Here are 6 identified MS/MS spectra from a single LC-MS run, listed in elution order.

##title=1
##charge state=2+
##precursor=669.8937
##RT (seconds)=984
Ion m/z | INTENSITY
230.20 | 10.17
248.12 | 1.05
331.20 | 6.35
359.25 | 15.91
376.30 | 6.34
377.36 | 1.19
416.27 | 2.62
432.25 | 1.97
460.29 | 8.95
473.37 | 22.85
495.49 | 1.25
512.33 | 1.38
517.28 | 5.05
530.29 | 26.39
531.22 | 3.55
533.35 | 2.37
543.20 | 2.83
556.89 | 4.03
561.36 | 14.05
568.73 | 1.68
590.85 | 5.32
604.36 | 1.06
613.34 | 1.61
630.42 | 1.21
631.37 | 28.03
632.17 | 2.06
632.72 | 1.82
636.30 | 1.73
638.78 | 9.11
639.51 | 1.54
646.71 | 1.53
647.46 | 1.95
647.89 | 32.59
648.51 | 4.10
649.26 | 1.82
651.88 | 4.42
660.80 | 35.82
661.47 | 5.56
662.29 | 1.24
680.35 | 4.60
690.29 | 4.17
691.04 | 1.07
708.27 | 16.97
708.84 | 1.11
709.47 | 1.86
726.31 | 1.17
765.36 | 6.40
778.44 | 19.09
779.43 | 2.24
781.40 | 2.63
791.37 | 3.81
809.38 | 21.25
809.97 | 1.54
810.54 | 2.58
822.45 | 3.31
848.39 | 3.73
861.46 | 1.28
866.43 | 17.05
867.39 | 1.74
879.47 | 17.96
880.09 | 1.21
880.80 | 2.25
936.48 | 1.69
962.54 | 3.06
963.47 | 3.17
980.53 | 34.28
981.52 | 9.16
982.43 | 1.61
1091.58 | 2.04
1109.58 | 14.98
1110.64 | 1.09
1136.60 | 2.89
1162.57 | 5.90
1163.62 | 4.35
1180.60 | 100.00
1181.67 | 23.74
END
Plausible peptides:
- [TMT6plex]-ETTFTGPK[TMT6plex]	confident
PTMs: a TMT 6/10/11-plex tag on the N-terminus and a TMT 6/10/11-plex tag on K8; Explained intensity: 53%; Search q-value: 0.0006
Peak annotations: y1 at 376.30, y2 at 473.37, y3 at 530.29, y4 at 631.37, y5 at 778.44, y6 at 879.47, y7 at 980.53, b2 at 460.29, b3 at 561.36, b4 at 708.27, b5 at 809.38, b6 at 866.43, y7-H2O at 962.54, b3-H2O at 543.20, b4-H2O at 690.29, b5-H2O at 791.37, b6-H2O at 848.39, a1 at 331.20, a3 at 533.35, a4 at 680.35, a5 at 781.40, b1 or y1-NH3 at 359.25, precursor-H2O²⁺ at 660.80, y1 13C at 377.36, y3 13C at 531.22, y5 13C at 779.43, b6 13C at 867.39, y7 13C at 981.52

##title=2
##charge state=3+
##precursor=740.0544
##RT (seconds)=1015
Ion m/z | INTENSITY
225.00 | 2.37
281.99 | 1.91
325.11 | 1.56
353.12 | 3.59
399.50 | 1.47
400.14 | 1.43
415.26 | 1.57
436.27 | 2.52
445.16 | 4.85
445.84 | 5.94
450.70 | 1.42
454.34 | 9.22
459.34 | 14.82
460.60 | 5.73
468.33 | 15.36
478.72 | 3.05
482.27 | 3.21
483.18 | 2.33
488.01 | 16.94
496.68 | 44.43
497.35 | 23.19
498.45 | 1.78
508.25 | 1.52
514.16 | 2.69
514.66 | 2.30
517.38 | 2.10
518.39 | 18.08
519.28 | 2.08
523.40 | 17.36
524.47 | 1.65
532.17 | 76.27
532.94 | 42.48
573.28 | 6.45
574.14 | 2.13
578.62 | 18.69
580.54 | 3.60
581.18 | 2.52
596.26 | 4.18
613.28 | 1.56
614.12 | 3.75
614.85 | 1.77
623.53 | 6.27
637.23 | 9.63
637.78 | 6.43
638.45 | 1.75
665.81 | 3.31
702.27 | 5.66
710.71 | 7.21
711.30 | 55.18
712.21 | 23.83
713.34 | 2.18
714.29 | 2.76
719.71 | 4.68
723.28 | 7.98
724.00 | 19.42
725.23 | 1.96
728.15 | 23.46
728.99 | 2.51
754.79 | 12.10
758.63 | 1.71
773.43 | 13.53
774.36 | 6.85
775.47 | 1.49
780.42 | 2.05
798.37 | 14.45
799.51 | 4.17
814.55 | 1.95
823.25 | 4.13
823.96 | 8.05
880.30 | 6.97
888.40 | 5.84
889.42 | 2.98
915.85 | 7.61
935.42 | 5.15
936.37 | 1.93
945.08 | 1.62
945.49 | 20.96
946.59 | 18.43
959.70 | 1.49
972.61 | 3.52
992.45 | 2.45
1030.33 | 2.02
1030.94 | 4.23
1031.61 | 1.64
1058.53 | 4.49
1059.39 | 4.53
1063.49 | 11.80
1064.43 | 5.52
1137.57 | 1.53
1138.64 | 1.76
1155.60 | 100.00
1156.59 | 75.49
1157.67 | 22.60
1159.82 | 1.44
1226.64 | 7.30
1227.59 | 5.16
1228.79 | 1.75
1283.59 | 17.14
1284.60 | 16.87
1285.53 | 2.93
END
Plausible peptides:
- [TMT6plex]-AGTHDSHGAPLGDAEIALTR	confident
PTMs: a TMT 6/10/11-plex tag on the N-terminus; Explained intensity: 63%; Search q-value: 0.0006
Peak annotations: y5 at 573.28, y7 at 773.43, y8 at 888.40, y9 at 945.49, y10 at 1058.53, y11 at 1155.60, y11²⁺ at 578.62, y12 at 1226.64, y13 at 1283.59, y15²⁺ at 754.79, b3 at 459.34, b4 at 596.26, b5 at 711.30, b6 at 798.37, b7 at 935.42, b7²⁺ at 468.33, b8 at 992.45, b8²⁺ at 496.68, b9 at 1063.49, b9²⁺ at 532.17, b11²⁺ at 637.23, b12²⁺ at 665.81, b13²⁺ at 723.28, b6-H2O at 780.42, b9-H2O²⁺ at 523.40, y5 13C at 574.14, b5 13C at 712.21, y7 13C at 774.36, b6 13C at 799.51, y8 13C at 889.42, b7 13C at 936.37, b9 13C at 1064.43, y11 13C at 1156.59, y12 13C at 1227.59, y13 13C at 1284.60

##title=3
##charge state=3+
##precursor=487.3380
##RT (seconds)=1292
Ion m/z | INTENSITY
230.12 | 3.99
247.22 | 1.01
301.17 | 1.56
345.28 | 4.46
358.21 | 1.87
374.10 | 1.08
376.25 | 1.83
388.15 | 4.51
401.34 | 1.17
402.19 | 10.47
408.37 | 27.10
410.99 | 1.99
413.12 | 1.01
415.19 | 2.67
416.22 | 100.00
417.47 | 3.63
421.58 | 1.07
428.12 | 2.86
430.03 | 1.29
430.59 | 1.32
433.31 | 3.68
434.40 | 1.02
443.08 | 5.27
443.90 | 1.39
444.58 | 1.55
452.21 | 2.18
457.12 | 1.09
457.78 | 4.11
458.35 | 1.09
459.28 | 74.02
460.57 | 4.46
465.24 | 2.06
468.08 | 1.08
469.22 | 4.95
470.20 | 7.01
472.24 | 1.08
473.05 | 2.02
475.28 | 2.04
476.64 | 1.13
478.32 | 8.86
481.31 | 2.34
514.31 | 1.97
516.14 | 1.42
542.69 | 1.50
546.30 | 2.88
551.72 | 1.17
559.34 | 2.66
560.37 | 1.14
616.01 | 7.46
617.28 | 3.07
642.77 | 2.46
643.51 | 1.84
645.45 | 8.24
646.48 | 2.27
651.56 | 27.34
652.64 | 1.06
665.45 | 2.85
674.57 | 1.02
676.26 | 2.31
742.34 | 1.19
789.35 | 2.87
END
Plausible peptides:
- [TMT6plex]-IK[TMT6plex]DVIGK[TMT6plex]	fairly confident
PTMs: a TMT 6/10/11-plex tag on the N-terminus, a TMT 6/10/11-plex tag on K2 and a TMT 6/10/11-plex tag on K7; Explained intensity: 40%; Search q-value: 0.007
Peak annotations: y2 at 433.31, y3 at 546.30, y4 at 645.45, y6²⁺ at 559.34, b3²⁺ at 408.37, b4²⁺ at 457.78, y2-NH3 at 416.22, y2 13C at 434.40, y4 13C at 646.48

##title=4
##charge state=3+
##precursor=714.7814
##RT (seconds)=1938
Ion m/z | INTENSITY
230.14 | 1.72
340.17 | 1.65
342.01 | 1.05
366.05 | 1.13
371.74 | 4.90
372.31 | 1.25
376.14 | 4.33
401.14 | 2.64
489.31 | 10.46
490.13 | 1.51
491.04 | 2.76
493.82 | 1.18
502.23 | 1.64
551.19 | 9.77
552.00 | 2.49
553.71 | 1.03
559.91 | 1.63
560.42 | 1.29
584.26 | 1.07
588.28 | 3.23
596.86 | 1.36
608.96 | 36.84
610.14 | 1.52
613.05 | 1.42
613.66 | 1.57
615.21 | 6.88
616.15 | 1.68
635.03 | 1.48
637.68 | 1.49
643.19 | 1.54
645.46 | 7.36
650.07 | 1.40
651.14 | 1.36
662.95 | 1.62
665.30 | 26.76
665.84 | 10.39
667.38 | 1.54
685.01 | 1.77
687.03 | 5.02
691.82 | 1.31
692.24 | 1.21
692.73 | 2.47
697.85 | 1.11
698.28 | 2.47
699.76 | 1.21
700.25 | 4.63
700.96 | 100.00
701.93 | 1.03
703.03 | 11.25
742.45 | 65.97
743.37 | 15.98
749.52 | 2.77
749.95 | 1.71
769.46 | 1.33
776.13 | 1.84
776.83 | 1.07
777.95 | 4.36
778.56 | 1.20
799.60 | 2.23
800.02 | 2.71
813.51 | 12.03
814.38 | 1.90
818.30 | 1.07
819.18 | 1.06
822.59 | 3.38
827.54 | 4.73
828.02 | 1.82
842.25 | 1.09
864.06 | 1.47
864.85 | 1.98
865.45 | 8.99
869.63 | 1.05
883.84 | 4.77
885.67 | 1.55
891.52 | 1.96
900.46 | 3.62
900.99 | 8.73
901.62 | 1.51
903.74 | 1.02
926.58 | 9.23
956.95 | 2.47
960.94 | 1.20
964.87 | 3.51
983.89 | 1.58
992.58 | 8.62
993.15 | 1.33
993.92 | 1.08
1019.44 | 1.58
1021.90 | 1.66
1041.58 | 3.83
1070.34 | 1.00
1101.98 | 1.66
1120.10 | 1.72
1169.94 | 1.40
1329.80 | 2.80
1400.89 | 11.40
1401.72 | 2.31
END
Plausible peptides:
- [TMT6plex]-K[TMT6plex]ITQGDDLAPGVLK[TMT6plex]	confident
PTMs: a TMT 6/10/11-plex tag on the N-terminus, a TMT 6/10/11-plex tag on K1 and a TMT 6/10/11-plex tag on K14; Explained intensity: 67%; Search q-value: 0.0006
Peak annotations: y1 at 376.14, y2 at 489.31, y3 at 588.28, y4 at 645.46, y5 at 742.45, y5²⁺ at 371.74, y6 at 813.51, y7 at 926.58, y8 at 1041.58, b6²⁺ at 551.19, b7²⁺ at 608.96, b8 at 1329.80, b8²⁺ at 665.30, b9 at 1400.89, b9²⁺ at 700.96, b10²⁺ at 749.52, b11²⁺ at 777.95, b12²⁺ at 827.54, b13²⁺ at 883.84, y2 13C at 490.13, y5 13C at 743.37, y6 13C at 814.38, b9 13C at 1401.72

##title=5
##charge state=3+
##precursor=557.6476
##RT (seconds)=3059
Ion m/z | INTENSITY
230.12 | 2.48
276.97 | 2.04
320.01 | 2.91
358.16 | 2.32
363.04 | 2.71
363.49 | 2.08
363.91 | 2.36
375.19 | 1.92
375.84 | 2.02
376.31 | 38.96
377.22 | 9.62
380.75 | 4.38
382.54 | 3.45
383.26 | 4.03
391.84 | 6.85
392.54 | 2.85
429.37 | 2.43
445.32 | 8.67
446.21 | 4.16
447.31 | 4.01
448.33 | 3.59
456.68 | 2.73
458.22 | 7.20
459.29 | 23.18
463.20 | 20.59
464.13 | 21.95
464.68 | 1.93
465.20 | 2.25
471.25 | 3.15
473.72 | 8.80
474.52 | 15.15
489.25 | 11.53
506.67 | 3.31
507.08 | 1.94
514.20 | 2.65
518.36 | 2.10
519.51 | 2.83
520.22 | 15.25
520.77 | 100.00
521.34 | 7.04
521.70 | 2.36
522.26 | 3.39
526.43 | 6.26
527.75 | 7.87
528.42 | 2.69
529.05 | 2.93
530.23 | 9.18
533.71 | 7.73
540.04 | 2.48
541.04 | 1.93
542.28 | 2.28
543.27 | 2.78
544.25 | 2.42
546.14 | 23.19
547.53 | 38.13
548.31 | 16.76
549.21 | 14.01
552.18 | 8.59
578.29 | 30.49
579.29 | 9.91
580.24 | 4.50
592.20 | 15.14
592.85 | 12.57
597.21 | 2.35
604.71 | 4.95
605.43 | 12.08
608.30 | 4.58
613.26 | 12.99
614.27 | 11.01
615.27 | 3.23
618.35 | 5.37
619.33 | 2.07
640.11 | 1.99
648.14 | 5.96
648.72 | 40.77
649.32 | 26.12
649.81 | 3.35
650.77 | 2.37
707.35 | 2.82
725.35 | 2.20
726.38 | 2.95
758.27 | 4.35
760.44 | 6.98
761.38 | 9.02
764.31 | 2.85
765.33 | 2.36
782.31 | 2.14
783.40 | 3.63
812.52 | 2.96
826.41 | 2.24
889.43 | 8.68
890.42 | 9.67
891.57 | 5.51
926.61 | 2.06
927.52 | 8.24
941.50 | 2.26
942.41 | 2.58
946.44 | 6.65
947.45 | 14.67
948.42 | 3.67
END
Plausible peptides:
- [TMT6plex]-AQLAFEGFDSK[TMT6plex]	confident
PTMs: a TMT 6/10/11-plex tag on the N-terminus and a TMT 6/10/11-plex tag on K11; Explained intensity: 42%; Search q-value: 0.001
Peak annotations: y1 at 376.31, y2 at 463.20, y3 at 578.29, y4 at 725.35, y5 at 782.31, y7²⁺ at 530.23, b3 at 542.28, b4 at 613.26, b5 at 760.44, b6 at 889.43, b7 at 946.44, b7²⁺ at 473.72, b8²⁺ at 547.53, b10²⁺ at 648.72, y7-H2O²⁺ at 520.77, b6²⁺ or y2-H2O at 445.32, y1 13C at 377.22, y3 13C at 579.29

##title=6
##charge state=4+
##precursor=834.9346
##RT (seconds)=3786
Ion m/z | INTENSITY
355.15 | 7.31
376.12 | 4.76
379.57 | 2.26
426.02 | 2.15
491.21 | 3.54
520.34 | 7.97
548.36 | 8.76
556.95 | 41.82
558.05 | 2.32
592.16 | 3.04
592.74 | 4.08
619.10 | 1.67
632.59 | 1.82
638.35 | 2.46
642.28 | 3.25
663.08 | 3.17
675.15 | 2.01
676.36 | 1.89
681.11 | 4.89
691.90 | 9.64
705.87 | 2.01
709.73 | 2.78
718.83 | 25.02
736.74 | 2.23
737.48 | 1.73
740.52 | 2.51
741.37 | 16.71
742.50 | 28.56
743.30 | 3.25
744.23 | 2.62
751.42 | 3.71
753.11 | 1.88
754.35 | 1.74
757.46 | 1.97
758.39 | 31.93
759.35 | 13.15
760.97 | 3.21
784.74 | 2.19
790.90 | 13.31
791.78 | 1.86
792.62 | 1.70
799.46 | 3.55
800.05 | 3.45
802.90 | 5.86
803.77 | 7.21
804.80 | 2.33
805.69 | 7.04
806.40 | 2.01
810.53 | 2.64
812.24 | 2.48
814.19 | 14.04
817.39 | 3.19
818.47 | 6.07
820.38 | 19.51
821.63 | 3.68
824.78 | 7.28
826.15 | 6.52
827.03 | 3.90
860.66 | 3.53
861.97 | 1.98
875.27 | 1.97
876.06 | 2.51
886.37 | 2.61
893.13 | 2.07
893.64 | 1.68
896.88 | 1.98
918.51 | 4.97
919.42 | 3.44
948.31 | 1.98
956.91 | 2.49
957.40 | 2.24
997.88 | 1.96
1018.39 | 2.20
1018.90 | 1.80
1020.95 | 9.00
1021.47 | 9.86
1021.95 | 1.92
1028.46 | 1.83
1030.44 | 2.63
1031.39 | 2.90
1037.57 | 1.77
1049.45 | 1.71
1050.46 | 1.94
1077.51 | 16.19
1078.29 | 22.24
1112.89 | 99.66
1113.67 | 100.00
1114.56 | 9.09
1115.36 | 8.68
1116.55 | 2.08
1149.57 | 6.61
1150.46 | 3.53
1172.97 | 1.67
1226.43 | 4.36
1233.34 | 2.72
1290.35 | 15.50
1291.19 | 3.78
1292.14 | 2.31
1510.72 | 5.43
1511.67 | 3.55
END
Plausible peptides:
- [TMT6plex]-QAYGQALAMYHGQTYQIAPEQPLGDK[TMT6plex]	confident
PTMs: a TMT 6/10/11-plex tag on the N-terminus and a TMT 6/10/11-plex tag on K26; Explained intensity: 37%; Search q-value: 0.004
Peak annotations: y2 at 491.21, y3 at 548.36, y5 at 758.39, y8²⁺ at 556.95, b16²⁺ at 1021.47, b17²⁺ at 1077.51, b21²⁺ at 1290.35, y5-H2O at 740.52, y5-NH3 at 741.37, a6 at 820.38, b18²⁺ or y8 at 1112.89, y5 13C at 759.35

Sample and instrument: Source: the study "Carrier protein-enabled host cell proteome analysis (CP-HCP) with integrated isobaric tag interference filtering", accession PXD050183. The sample was sourced from Escherichia coli. Sample details: strain: DH5-alpha; material: cell lysate digest; medium: LB broth. The digest was prepared with trypsin. Spectra were recorded on Orbitrap Fusion using CID fragmentation. MS2 resolution: low (0.5 m/z tolerance).